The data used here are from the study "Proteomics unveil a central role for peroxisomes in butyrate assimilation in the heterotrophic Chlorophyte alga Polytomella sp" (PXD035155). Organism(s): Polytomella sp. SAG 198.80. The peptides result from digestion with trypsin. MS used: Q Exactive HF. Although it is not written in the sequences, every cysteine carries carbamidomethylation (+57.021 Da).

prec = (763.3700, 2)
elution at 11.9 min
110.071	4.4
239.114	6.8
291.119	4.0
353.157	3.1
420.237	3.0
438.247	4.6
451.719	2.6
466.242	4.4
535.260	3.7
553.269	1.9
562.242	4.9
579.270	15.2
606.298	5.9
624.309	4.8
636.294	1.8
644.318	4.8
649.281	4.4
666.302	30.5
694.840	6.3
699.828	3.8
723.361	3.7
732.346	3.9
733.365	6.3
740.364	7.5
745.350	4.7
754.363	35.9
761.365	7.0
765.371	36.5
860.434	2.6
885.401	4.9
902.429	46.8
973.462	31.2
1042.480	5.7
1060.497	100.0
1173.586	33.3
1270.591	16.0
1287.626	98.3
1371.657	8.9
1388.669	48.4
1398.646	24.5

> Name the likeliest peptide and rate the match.
HTNISAHVSPCFR
Estimated probability: 0.99
Could also be: none found

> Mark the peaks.
Imm-H 110.071 | b2 239.114 | b3 353.157 | a4 438.247 | y7 2+ 451.719 | b4 466.242 | b5-H2O 535.260 | b5 553.269 | y4-NH3 562.242 | y4 579.270 | b6-H2O 606.298 | b6 624.309 | y11 2+ 644.318 | y5-NH3 649.281 | y5 666.302 | y12 2+ 694.840 | prec-H2O 2+ 754.363 | b7 761.365 | y6 765.371 | b8 860.434 | y7-NH3 885.401 | y7 902.429 | y8 973.462 | y9-H2O 1042.480 | y9 1060.497 | y10 1173.586 | y11-NH3 1270.591 | y11 1287.626 | y12-NH3 1371.657 | y12 1388.669

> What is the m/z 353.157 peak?
At m/z 353.157: b3, corresponding to the first 3 residues (HTN), charge 1+.

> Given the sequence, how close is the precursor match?
Referenced to the computed m/z of 763.3701, the error is -0.1 ppm.

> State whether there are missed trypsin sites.
No, none.

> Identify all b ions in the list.
b2, b3, b4, b5, b6, b7 and b8.